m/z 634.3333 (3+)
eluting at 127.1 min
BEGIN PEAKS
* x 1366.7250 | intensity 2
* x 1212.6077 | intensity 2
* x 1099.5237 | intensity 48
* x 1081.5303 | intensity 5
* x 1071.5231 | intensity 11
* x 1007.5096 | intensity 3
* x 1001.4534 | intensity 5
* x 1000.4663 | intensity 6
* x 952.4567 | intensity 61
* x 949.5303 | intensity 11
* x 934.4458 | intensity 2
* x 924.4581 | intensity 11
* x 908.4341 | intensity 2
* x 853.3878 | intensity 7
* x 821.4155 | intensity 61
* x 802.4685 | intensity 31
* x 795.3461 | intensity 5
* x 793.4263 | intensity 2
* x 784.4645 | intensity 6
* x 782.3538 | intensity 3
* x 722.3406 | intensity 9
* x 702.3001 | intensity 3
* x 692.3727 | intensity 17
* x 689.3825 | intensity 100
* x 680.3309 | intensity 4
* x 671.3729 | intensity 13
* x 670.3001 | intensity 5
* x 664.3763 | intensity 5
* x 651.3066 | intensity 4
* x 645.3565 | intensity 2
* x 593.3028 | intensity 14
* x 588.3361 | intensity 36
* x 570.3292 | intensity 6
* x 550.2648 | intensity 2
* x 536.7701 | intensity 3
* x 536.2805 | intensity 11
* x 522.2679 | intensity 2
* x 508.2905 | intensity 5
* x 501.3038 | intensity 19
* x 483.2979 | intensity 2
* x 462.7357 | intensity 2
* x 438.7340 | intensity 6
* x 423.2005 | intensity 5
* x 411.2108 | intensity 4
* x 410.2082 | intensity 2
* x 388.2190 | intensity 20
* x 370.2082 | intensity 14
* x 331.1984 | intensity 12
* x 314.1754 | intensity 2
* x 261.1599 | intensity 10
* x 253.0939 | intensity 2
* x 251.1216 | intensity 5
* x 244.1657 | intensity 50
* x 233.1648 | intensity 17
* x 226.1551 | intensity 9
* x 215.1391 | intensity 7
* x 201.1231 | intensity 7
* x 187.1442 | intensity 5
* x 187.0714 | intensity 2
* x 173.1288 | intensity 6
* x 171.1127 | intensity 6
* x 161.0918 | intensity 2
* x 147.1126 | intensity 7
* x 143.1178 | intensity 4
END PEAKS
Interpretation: VALDHGVEMFITSLGSPK
Match confidence: near certain
Mods: none
Elemental formula: C85H137N21O26S
Precursor mass error: +0.9 ppm
Explained intensity: 87%
Bond coverage: 14 of 17
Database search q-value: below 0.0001
Observed mass: 1899.978 Da
Stretches of unproven order: V1-A2, L3-H5
Fragment annotation: y1+ (147.1126) | y2+ (244.1657) | y3+ (331.1984) | y4+ (388.2190) | y5+ (501.3038) | y6+ (588.3361) | y7+ (689.3825) | y8+ (802.4685) | y9+ (949.5303) | b2+ (171.1127) | b5+ (536.2805) | b6+ (593.3028) | b7+ (692.3727) | b8+ (821.4155) | b8++ (411.2108) | b9+ (952.4567) | b10+ (1099.5237) | b10++ (550.2648) | b11+ (1212.6077) | y2-H2O+ (226.1551) | y4-H2O+ (370.2082) | y6-H2O+ (570.3292) | y7-H2O+ (671.3729) | b9-H2O+ (934.4458) | a2+ (143.1178) | a5+ (508.2905) | a7+ (664.3763) | a9+ (924.4581) | a10+ (1071.5231) | internal-SL-CO (173.1288) | internal-IT-CO (187.1442) | internal-SL (201.1231) | internal-IT (215.1391) | internal-FI-CO (233.1648) | internal-DH (253.0939) | internal-FI (261.1599) | internal-LDHG (423.2005)

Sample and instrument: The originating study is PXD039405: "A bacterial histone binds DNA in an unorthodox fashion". Recorded for this sample: organism: Bdellovibrio bacteriovorus; material: cells; extract: whole cell extract; method: Q Exactive, HCD, 120 min gradient. Digestion of the proteins employed trypsin. Fragmentation by HCD.